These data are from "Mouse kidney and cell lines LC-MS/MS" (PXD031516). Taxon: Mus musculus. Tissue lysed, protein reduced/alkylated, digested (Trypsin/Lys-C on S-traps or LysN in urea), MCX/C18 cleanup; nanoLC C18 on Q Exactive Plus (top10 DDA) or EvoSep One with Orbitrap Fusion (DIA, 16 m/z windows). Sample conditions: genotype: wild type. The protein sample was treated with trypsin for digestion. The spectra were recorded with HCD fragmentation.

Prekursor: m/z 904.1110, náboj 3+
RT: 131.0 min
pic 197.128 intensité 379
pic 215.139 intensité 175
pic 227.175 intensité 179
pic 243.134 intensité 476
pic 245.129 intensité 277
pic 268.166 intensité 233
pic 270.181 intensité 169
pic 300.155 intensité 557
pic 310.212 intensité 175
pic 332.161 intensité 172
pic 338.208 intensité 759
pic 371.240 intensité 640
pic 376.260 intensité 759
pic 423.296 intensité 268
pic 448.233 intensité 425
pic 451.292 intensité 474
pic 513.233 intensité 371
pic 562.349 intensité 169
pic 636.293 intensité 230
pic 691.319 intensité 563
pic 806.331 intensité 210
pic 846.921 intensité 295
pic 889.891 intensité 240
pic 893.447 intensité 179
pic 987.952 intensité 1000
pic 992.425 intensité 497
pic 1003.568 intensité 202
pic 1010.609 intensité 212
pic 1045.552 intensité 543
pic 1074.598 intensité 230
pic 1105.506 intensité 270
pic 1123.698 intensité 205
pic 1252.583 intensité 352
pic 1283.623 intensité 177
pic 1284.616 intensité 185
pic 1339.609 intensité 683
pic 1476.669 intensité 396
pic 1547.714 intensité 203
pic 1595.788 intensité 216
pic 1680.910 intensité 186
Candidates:
1. (pyro)-QLLLEGVPVAC(cam)AHSFIWDQDIC(cam)R 0.99
Chemical formula: C121H184N32O35S2
Theoretical neutral mass: 2709.3043 Da
Error: +2.5 ppm
Explained intensity: 61%
Protein: Processing of 1, ribonuclease P/MRP family, (S. cerevisiae) (Pop1, Q8K205)
Taxon: Mus musculus
Order taken from the database: Q1-L3, E5-V7, P8-V9, A10-C11, W17-D18, Q19-D20, I21-R23
Labelled peaks: 197.128 [a2], 215.139 [int(LE-CO)], 227.175 [int(LL)], 243.134 [int(LE)], 268.166 [int(PVA)], 300.155 [int(LEG)], 310.212 [a3], 338.208 [b3], 423.296 [a4], 448.233 [y3], 451.292 [b4], 636.293 [int(PVAC(cam)AH)], 691.319 [y5], 889.891 [y14^2], 987.952 [y16^2], 992.425 [y7], 1105.506 [y8], 1252.583 [y9], 1339.609 [y10], 1476.669 [y11], 1547.714 [y12]